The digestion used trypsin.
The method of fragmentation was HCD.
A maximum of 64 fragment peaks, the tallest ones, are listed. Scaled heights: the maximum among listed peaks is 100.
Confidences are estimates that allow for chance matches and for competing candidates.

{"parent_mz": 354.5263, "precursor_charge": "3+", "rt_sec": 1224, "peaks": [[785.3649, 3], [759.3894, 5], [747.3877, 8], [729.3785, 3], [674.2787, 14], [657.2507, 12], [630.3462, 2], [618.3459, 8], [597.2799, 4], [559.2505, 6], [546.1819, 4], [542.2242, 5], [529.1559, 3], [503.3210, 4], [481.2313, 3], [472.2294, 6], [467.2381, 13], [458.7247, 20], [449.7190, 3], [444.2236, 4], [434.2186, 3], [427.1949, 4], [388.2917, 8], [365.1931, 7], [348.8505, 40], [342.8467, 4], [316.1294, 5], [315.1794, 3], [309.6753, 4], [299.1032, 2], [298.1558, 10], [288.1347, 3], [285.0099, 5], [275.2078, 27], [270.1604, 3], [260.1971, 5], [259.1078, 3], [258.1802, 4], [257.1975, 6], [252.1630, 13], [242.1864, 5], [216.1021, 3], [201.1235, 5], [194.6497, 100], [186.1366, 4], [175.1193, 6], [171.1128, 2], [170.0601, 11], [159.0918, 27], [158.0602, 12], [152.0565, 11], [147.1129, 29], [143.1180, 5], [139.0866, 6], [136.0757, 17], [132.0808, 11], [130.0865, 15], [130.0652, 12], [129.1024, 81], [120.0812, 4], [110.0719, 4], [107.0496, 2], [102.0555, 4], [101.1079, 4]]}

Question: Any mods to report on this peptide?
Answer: No reportable modification.

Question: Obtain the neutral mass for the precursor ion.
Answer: In daltons, 1060.557, from (m/z − 1.00728) × 3.

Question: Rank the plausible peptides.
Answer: KWEDDLKK
Probability correct: 99%
Alternative assignments: none found

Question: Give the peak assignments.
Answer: y1 = 147.1129; y2 = 275.2078; y3 = 388.2917; y3^2 = 194.6497; y4 = 503.3210; y4^2 = 252.1630; y5 = 618.3459; y5^2 = 309.6753; y6 = 747.3877; y7^2 = 467.2381; b2 = 315.1794; b3 = 444.2236; b4 = 559.2505; b5 = 674.2787; y1-H2O = 129.1024; y1-NH3 = 130.0865; y2-H2O = 257.1975; y2-NH3 = 258.1802; y3-NH3^2 = 186.1366; y6-H2O = 729.3785; y6-H2O^2 = 365.1931; y7-NH3^2 = 458.7247; b2-NH3 = 298.1558; b3-NH3 = 427.1949; b4-NH3 = 542.2242; b5-NH3 = 657.2507; b7-NH3^2 = 449.7190; a1 = 101.1079; prec-NH3^3 = 348.8505; int. LK = 242.1864; int. WE-CO = 288.1347; int. WE = 316.1294; int. WEDD = 546.1819; imm. E = 102.0555; imm. W = 159.0918

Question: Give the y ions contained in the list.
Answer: y1, y2, y3, y4, y5, y6 and y7.

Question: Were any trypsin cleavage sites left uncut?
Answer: No cut occurred after K1 and K7, so the count is 2.

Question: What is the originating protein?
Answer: Protein phosphatase 1 regulatory subunit 12A (PPP1R12A, O14974), residues 532 to 539.